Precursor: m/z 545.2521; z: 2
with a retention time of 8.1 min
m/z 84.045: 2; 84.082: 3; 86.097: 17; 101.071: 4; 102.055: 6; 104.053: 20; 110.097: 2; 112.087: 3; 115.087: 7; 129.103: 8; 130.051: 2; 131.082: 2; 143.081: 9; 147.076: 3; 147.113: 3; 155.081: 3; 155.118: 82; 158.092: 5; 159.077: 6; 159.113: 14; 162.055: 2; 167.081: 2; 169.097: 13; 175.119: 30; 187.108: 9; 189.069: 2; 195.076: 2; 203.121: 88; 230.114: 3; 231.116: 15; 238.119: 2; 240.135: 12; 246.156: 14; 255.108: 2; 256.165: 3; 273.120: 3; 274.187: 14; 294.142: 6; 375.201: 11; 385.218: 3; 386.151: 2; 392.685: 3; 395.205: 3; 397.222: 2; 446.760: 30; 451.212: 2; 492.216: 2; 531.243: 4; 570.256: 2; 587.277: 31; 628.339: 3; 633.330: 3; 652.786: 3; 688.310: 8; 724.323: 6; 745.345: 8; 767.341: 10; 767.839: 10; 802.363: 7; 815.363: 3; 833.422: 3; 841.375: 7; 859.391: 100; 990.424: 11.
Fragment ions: 175.119 is y1, 246.156 is y2, 375.201 is y3, 587.277 is y5, 294.142 is y5++, 745.345 is y7, 802.363 is y8, 859.391 is y9, 990.424 is y10, 231.116 is b2, 158.092 is y1-NH3, 570.256 is y5-NH3, 392.685 is y8-H2O++, 841.375 is y9-H2O, 203.121 is a2, 131.082 is internal GT-CO, 159.077 is internal GT, 189.069 is internal MG, 273.120 is internal GGGT, 84.045 is E-H2O immonium, 102.055 is E immonium, 104.053 is M immonium, 112.087 is R-NH3 immonium
ID: VMGGGTPDEAR (0.99)
PTMs: none
Calculated monoisotopic mass: 1088.4921 Da
Error: -2.2 ppm
Share of listed intensity explained: 55%
Source protein: glutathione transferase (MXAN_1427, Q1DCD9)
Neutral mass: 1088.490 Da
Order not fixed by the main ion series: G5-T6, P7-D8

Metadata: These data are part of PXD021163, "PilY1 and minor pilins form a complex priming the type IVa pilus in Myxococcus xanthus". The sample under study is from Myxococcus xanthus DK 1622. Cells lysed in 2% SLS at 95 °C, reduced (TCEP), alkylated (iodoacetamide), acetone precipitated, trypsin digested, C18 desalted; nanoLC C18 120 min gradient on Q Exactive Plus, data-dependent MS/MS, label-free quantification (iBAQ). Proteolysis: trypsin.